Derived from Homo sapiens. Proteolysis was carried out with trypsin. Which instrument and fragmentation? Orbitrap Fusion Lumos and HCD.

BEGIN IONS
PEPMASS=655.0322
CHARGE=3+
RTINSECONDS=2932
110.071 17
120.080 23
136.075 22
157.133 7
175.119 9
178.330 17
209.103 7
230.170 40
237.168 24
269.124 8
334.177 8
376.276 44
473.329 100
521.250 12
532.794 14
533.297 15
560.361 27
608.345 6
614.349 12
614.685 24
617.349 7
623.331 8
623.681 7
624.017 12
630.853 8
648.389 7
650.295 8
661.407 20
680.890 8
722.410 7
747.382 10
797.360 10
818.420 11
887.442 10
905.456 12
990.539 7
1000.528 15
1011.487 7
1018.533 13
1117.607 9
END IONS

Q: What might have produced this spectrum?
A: {"YGLIYHASLVGQTSPK[TMT6plex]": "99%"}

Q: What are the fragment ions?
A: 110.071 (imm. H) | 136.075 (imm. Y) | 209.103 (int(HA)) | 230.170 (whole tag) | 237.168 (y2^2+) | 334.177 (b3) | 376.276 (y1) | 473.329 (y2) | 560.361 (y3) | 661.407 (y4) | 747.382 (b6) | 818.420 (b7) | 887.442 (b8-18) | 905.456 (b8) | 990.539 (a9) | 1000.528 (b9-18) | 1018.533 (b9) | 1117.607 (b10)